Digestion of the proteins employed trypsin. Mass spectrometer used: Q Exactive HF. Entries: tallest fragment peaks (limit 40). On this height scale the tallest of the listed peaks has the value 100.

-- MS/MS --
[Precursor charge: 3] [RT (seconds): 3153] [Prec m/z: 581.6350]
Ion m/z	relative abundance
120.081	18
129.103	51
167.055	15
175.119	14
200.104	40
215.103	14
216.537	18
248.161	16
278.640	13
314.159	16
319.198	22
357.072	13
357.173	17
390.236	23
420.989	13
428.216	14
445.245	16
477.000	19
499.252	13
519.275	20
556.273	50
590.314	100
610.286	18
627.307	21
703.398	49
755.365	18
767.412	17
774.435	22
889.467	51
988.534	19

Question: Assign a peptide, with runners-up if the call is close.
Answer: QDLAQAQVDALAEAATK
Confidence: 0.99

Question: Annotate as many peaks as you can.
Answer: y6 (590.31); y1-H2O (129.10); y9 (889.47); b5 (556.27); y7 (703.40); internal-AQ (200.10); y4 (390.24); y3 (319.20); y8 (774.44); b6 (627.31); y5 (519.28); y10 (988.53); b7 (755.37); b6-NH3 (610.29); b3 (357.17); y2 (248.16); b4 (428.22); internal-VD (215.10)